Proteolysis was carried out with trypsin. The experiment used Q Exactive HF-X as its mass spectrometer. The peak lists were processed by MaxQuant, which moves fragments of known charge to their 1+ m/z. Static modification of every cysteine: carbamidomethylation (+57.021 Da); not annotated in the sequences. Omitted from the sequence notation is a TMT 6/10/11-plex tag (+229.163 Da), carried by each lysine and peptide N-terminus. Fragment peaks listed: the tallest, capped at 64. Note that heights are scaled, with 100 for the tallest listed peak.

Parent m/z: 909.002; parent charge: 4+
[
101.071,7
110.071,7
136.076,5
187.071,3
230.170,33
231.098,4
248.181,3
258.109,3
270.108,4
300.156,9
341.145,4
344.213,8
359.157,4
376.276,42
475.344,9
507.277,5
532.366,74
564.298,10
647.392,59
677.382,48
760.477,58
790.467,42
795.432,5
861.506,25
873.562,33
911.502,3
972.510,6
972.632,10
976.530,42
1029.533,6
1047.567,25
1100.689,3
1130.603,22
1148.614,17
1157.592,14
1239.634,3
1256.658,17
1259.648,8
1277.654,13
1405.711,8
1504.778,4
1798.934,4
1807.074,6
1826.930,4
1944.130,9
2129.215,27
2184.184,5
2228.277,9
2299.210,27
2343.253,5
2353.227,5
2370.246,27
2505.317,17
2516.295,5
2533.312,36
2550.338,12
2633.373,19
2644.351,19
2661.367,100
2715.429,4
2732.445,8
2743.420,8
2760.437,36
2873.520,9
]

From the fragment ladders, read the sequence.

The neutral mass calculated from the precursor m/z 909.002 and charge 4+ is 3631.979 Da.

Stepping through the y ions from the C-terminus, beginning from water plus a proton (19.018):
y1 376.276: +357.258 = K(+229.16)
y2 475.344: +99.068 = V
y3 532.366: +57.022 = G
y4 647.392: +115.026 = D
y5 760.477: +113.085 = L/I
y6 873.562: +113.085 = L/I
y7 972.632: +99.070 = V
y8 1100.689: +128.057 = Q
y(n) 1807.074: +706.385 = an unassigned stretch
y(n) 1944.130: +137.056 = H
y(n) 2129.215: +185.085 = possibly A + N, or G + Q (order not shown)
y(n) 2228.277: +99.062 = V
Last y ion to whole peptide (MH+): 1404.71 = an unassigned stretch

The b ladder begins at 1.007 (a proton) and is read from the N-terminus:
b1 344.213: +343.206 = N with the terminal +229.16
b2 507.277: +163.064 = Y
b3 564.298: +57.021 = G
b4 677.382: +113.084 = L/I
b5 790.467: +113.085 = L/I
b6 861.506: +71.039 = A
b7 976.530: +115.024 = D
b8 1047.567: +71.037 = A
b9 1148.614: +101.047 = T
b10 1277.654: +129.040 = E
b11 1405.711: +128.057 = Q
b12 1504.778: +99.067 = V
b(n) 1826.930: +322.152 = an unassigned stretch
b(n) 2184.184: +357.254 = K(+229.16)
b(n) 2299.210: +115.026 = D
b(n) 2370.246: +71.036 = A
b(n) 2533.312: +163.066 = Y
b(n) 2661.367: +128.055 = Q
b(n) 2760.437: +99.070 = V
b(n) 2873.520: +113.083 = L/I

From these steps alone: NYGLLADATEQV[185.085 Da]HKDAYQVLLDGVK. Mass does not tell L from I, so L stands for either.

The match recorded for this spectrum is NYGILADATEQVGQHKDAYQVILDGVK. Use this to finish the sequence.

GQ weighs 185.080, for the gap of 185.085.
Its calculated mass is 3631.982 Da, and the precursor gives 3631.979.

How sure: confident
Labelled peaks:
376.276 → y1+
475.344 → y2+
532.366 → y3+
647.392 → y4+
760.477 → y5+
873.562 → y6+
972.632 → y7+
1100.689 → y8+
1807.074 → y12+
1944.130 → y13+
2129.215 → y15+
2228.277 → y16+
344.213 → b1+
507.277 → b2+
564.298 → b3+
677.382 → b4+
790.467 → b5+
861.506 → b6+
976.530 → b7+
1047.567 → b8+
1148.614 → b9+
1277.654 → b10+
1405.711 → b11+
1504.778 → b12+
1826.930 → b15+
2184.184 → b16+
2299.210 → b17+
2370.246 → b18+
2533.312 → b19+
2661.367 → b20+
2760.437 → b21+
2873.520 → b22+
1130.603 → b9-H2O+
1259.648 → b10-H2O+
2353.227 → b18-NH3+
2516.295 → b19-NH3+
2644.351 → b20-NH3+
2743.420 → b21-NH3+
1798.934 → a15+
2505.317 → a19+
2633.373 → a20+
2732.445 → a21+
187.071 → int. AD
231.098 → int. TE
258.109 → int. EQ
300.156 → int. LAD
341.145 → int. TEQ-H2O
359.157 → int. TEQ
101.071 → immonium Q
110.071 → immonium H
136.076 → immonium Y
230.170 → whole tag